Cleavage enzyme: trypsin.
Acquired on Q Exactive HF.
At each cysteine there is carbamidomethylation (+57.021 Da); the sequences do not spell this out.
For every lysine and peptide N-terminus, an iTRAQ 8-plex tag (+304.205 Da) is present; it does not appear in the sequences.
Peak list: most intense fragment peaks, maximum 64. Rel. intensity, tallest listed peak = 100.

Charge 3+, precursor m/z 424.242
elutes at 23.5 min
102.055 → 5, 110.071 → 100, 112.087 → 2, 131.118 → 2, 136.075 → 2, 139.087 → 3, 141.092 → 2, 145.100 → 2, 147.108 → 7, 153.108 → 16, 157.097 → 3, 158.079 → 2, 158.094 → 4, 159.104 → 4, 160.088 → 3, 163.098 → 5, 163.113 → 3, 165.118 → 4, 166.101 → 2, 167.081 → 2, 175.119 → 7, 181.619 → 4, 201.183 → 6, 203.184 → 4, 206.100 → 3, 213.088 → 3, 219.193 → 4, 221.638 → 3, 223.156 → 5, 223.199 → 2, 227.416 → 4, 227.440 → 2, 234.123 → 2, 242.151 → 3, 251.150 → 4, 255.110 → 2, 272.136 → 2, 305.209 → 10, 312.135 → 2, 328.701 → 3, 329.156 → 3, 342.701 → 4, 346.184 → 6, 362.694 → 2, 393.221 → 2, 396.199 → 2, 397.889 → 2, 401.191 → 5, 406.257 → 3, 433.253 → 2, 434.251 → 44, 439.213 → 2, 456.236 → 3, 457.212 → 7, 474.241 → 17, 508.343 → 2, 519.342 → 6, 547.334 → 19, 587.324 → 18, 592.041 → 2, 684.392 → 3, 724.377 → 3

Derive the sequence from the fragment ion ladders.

Since the precursor at m/z 424.242 has charge 3+, its neutral mass is 1269.704 Da.

y ladder, starting at 19.018 for water plus a proton, read from the C-terminus:
y1 175.119: +156.101 = R
y3 346.184: +171.065 = possibly G + N
y4 474.241: +128.057 = Q
y5 587.324: +113.083 = L/I
y6 724.377: +137.053 = H
From the end of the y ladder to the whole peptide (MH+): 546.33 = possibly E + L/I, after taking off the terminal +304.21

b ions read from the N-terminal end; the starting point is a proton (1.007):
b1 434.251: +433.244 = E with the terminal +304.21
b2 547.334: +113.083 = L/I
b3 684.392: +137.058 = H

What the steps support is ELHLQ(171.065 Da)R; they leave the rest open. Each L may be isoleucine.

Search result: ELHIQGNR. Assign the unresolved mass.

- GN: calculated 171.064, observed 171.065
The whole peptide comes to 1269.710 Da, against 1269.704 measured.

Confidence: 0.95
Peak annotations: 102.055 = imm(E), 110.071 = imm(H), 112.087 = imm(R-NH3), 158.094 = y1-NH3, 175.119 = y1, 223.156 = internal LH-CO, 251.150 = internal LH, 272.136 = y2-NH3, 305.209 = tag ion, 329.156 = y3-NH3, 342.701 = b3^2, 346.184 = y3, 362.694 = y6^2, 406.257 = a1, 434.251 = b1, 457.212 = y4-NH3, 474.241 = y4, 519.342 = a2, 547.334 = b2, 587.324 = y5, 684.392 = b3, 724.377 = y6